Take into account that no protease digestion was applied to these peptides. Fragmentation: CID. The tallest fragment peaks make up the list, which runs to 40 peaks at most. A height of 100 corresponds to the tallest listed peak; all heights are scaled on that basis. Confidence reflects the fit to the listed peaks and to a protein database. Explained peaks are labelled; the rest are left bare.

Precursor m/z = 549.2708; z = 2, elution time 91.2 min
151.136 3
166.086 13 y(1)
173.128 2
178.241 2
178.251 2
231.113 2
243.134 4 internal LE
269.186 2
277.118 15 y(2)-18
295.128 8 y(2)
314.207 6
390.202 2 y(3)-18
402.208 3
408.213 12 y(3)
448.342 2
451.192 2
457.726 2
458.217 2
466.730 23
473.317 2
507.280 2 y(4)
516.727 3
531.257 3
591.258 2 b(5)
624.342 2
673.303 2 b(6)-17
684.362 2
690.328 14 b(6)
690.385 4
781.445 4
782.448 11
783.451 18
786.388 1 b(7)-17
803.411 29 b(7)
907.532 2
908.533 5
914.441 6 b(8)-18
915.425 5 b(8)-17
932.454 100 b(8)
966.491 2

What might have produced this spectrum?
QPMSFVLEF (confidence 0.99)

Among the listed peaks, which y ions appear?
y1, y2, y3 and y4.

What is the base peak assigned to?
Ion: b(8). m/z: 932.454. Corresponds to the first 8 residues (QPMSFVLE), charge 1+.

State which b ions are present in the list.
b5, b6, b7 and b8.

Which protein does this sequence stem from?
Nucleosome assembly protein 1-like 4 (NAP1L4, Q99733), residues 200 to 208 (not unique: other genes encoding it, 1).